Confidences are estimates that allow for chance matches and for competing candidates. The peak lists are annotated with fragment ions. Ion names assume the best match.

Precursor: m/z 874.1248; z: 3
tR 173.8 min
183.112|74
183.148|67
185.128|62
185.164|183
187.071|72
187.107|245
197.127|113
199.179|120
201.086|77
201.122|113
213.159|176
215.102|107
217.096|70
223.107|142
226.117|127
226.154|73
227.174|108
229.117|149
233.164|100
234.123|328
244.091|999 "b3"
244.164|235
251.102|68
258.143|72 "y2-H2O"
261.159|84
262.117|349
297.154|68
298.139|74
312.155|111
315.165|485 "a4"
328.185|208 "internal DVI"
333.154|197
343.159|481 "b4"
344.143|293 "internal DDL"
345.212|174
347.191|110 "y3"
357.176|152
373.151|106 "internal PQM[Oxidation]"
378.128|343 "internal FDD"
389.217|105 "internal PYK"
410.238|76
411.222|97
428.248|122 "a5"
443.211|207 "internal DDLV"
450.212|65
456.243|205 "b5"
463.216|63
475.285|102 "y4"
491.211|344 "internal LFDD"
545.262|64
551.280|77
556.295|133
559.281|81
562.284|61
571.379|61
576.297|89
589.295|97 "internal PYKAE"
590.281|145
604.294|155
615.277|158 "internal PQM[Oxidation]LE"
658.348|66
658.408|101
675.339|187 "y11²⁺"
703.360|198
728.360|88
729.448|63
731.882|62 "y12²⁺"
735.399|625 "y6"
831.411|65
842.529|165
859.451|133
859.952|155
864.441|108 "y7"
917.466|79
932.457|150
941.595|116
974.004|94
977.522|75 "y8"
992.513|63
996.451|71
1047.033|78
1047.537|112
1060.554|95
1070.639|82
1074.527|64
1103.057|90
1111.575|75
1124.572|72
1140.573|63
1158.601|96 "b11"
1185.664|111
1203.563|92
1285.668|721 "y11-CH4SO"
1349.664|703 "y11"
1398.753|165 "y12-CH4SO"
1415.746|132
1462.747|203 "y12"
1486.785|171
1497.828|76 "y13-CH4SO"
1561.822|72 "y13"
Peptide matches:
  GADVILFDDLVLPQM[Oxidation]LEPYKAEK	0.99
Modifications: oxidation on M15
Formula: C120H190N26O37S
Mass error: +0.8 ppm
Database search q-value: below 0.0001
Protein match: uroporphyrinogen-III C-methyltransferase (CT2238, Q8KAC5)
Neutral mass: 2619.353 Da
Order not fixed by the main ion series: G1-D3, L6-L10, P13-M15, P18-Y19, A21-K23
Probable second peptide in the scan: NFAETDEVLASILTPK (2+), giving y2 244.164, b2 262.117, b3 333.154, y3 345.212, y5 571.379, y6 658.408, y7 729.448, y8 842.529, y9 941.595, y10 1070.639, y11 1185.664, y13 1415.746, y14 1486.785

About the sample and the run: The sample material stems from Chlorobaculum tepidum TLS. Conditions of this sample: material: whole cell lysate; time: 20 hours post incubation. Cleaved with trypsin. Ion dissociation was performed by HCD.